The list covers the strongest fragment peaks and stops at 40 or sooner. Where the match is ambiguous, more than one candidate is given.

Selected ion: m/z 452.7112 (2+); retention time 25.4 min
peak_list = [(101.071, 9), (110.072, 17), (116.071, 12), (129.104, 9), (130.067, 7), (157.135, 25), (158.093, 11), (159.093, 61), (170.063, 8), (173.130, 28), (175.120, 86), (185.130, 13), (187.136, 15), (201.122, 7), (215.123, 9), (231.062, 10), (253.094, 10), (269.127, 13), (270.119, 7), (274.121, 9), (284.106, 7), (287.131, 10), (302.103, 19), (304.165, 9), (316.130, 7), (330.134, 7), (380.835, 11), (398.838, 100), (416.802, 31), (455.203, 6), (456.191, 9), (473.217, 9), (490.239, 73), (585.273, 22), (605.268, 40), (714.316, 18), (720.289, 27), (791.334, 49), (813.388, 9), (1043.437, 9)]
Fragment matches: 175.120 -> y1, 490.239 -> y3, 159.093 -> Imm-W, 791.334 -> y6, 605.268 -> y4, 720.289 -> y5, 157.135 -> a2, 185.130 -> b2, 158.093 -> y1-NH3, 231.062 -> internal DD, 287.131 -> y2-NH3, 304.165 -> y2, 473.217 -> y3-NH3, 316.130 -> internal WE
Interpretation: IADDWER
Match confidence: 0.99
Elemental formula: C39H57N11O14
Calculated mass: 903.4086 Da
Bond coverage: 6 of 6
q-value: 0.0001

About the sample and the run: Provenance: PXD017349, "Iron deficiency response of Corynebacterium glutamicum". Source organism: Corynebacterium glutamicum ATCC 13032. Recorded for this sample: strain: ATCC 13032; genotype: wild type; material: cells; medium: glucose minimal medium; time: late exponential phase; treatment: regular iron; dose: 36 µM iron. The protease here was trypsin. Recorded on TripleTOF 6600.